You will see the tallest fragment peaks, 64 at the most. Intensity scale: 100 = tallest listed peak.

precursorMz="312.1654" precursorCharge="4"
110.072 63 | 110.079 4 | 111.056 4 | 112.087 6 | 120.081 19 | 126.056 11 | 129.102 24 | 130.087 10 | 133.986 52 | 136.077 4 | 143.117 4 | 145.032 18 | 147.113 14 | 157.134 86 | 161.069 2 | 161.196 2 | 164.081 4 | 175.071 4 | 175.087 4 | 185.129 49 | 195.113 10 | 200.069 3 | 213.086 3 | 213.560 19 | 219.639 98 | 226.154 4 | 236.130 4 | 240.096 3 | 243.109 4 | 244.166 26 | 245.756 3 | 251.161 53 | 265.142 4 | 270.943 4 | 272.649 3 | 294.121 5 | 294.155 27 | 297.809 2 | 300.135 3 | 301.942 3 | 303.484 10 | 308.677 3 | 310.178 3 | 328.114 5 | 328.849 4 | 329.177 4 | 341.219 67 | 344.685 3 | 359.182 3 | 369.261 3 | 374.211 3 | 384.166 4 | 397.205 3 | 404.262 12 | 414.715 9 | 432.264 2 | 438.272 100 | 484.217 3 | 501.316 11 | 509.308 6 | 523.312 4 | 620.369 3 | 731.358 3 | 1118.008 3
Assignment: NFRPDDPTRK
Chance of being right: 0.90
Formula: C53H84N18O17
Matched intensity: 18%
Source protein: Dynamin-2 (Dnm2, P39054)
Position in protein: 316-325
Order not fixed by the main ion series: N1-F2, P4-D5, T8-R9
Annotation:
112.09: imm(R-NH3)
120.08: imm(F)
129.10: y1-H2O
130.09: y1-NH3
147.11: y1
251.16: y4^2+
308.68: y5^2+
328.85: y8^3+
404.26: y3
414.72: y7^2+
501.32: y4

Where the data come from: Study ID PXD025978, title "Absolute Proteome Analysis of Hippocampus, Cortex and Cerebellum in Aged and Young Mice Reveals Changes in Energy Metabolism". The sample material stems from Mus musculus. Sample details: strain: C57BL/10J; extract: SDS lysate, MED FASP LysC and trypsin digest. Proteins were digested with trypsin. Tandem mass spectra were obtained on Q Exactive HF by means of HCD fragmentation.